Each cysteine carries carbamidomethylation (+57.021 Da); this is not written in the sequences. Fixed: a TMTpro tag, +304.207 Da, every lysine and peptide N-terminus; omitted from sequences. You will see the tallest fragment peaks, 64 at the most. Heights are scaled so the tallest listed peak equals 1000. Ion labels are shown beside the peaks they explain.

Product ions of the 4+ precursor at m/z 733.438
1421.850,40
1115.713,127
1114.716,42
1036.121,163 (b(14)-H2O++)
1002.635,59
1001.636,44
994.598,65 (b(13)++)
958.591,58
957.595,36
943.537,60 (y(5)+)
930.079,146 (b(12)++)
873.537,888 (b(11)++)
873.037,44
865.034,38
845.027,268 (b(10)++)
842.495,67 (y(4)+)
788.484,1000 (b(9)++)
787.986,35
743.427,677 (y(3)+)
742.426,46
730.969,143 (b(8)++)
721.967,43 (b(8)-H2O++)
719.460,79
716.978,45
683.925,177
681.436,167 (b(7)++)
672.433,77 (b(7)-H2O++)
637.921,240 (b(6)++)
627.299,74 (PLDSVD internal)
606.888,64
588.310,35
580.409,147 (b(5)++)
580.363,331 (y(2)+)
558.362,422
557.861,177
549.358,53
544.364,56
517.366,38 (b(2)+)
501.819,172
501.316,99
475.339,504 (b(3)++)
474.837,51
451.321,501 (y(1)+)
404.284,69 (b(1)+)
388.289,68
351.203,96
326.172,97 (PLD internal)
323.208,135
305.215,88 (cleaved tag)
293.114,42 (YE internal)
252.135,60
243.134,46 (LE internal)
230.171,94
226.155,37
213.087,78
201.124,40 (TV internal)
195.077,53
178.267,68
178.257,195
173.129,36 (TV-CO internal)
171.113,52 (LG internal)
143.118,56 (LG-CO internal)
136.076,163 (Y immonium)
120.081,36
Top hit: VLKPLDSVDLGLETVYEK [very strong]
Monoisotopic mass: 2929.7198 Da | Matched intensity: 68% | Cleavages seen: 16 of 17 | Protein: Mitochondrial ubiquitin ligase activator of NFKB 1 (Mul1, Q8VCM5) | Order not fixed by the main ion series: P4-L5

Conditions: The material is from Mus musculus. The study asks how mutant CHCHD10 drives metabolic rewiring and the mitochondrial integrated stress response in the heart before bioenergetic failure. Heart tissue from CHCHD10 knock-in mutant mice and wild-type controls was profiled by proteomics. Sample conditions: material: heart. Enzyme: trypsin. Instrument = Orbitrap Fusion Lumos; fragmentation = HCD.